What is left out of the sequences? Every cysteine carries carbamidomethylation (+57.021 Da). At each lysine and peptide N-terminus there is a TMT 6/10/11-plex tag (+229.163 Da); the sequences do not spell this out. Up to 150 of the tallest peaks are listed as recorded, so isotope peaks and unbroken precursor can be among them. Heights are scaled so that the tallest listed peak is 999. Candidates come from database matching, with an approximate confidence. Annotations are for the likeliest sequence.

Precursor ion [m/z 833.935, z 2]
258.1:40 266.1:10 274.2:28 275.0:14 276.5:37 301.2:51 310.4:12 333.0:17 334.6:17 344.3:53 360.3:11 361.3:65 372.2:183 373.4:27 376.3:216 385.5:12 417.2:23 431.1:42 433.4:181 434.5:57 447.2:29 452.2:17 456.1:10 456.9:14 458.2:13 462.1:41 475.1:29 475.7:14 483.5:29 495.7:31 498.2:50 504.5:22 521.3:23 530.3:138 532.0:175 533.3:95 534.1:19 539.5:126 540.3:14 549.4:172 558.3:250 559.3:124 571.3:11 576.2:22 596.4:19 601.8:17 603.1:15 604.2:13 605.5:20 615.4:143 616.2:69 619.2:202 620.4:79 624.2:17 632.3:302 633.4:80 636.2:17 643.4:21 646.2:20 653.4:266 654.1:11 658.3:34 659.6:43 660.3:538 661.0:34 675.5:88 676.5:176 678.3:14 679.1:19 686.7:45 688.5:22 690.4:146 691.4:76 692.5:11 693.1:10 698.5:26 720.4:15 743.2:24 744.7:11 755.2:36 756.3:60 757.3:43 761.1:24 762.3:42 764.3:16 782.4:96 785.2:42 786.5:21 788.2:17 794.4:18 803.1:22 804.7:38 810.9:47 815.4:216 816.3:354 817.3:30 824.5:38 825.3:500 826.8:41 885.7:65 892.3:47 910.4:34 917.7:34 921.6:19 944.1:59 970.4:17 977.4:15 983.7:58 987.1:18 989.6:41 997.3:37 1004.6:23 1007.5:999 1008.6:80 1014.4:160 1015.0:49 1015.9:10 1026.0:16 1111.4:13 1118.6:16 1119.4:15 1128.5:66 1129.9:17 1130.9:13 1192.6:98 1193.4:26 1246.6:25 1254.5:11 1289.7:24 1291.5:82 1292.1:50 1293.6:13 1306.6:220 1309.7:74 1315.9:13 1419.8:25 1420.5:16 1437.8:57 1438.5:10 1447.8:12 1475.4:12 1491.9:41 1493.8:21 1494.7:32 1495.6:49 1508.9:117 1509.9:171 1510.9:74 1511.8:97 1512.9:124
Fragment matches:
mz,ion
1007.5,y6
660.3,b4
825.3,prec-18(2+)
632.3,a4
653.4,y3
1306.6,y9
376.3,y1
1014.4,b7
539.5,y2
1192.6,y8
782.4,y4
1291.5,b9
1008.6,y6 iso1
1128.5,b8
361.3,b1
757.3,b5
989.6,y6-18
910.4,y5
447.2,a2
1193.4,y8 iso1
1289.7,y9-17
521.3,y2-18
643.4,b4-17
540.3,y2 iso1
Rank 1: MNGQPQENYK (confidence 99%)
Modifications: only the fixed ones | Monoisotopic mass: 1665.8550 Da | Share of listed intensity explained: 39% | Backbone bonds with an ion: 8 of 9 | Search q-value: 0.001 | Measured neutral mass: 1665.855 Da

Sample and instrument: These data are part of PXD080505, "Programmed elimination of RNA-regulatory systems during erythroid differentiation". Species listed for the study: Homo sapiens and Mus musculus. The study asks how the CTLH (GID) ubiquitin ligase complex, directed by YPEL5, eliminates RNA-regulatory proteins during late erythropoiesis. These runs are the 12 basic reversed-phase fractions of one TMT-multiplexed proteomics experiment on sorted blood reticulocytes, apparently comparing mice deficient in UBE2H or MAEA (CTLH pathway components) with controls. Sample details: material: sorted blood reticulocytes; method: TMT multiplexed, SPS-MS3 with FAIMS; fraction: BPRP fraction 03. The protease here was trypsin. The fragmentation method was CID. The fragment scans are low resolution (about ±0.5 m/z).